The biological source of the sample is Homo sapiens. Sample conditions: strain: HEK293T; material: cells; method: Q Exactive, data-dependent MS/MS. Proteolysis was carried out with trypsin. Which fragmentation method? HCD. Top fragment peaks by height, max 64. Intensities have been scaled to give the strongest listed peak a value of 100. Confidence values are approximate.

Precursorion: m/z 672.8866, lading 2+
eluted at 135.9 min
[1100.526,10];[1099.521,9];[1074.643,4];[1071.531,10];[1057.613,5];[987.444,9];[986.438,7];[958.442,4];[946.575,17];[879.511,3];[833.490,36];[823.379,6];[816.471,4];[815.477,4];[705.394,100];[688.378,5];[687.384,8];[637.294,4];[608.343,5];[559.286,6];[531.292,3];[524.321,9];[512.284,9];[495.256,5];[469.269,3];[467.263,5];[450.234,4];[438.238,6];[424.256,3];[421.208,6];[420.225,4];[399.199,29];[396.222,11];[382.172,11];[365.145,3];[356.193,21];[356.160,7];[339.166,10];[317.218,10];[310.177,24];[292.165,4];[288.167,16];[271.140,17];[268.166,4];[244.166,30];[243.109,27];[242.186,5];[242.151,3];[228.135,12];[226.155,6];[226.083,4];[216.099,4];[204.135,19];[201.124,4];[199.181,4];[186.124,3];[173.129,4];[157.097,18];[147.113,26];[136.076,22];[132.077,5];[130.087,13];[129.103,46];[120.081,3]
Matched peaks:
  705.394 y6+
  129.103 a1+
  833.490 y7+
  399.199 b3+
  243.109 internal NQ
  147.113 y1+
  310.177 y2+
  136.076 imm(Y)
  356.193 internal NQL
  157.097 b1+
  946.575 y8+
  271.140 b2+
  130.087 y1-NH3+
  396.222 internal PGLQ
  382.172 b3-NH3+
  512.284 b4+
  559.286 internal PGLQY
  226.155 internal KP
  421.208 y3-NH3+
  438.238 y3+
  608.343 y5+
  1057.613 y9-NH3+
  495.256 b4-NH3+
  242.186 internal LK
  420.225 y3-H2O+
  292.165 y2-H2O+
  816.471 y7-NH3+
  268.166 internal PGL
  242.151 internal QL
Interpretation: [+43.0058]-LNQLKPGLQYK
ID confidence: secure, 99%
Calculated mass: 1343.7561 Da | Intensity explained: 66% | Bond coverage: 9 of 10 | Source protein: Interleukin enhancer-binding factor 3 (ILF3, Q12906) | Taxon: Homo sapiens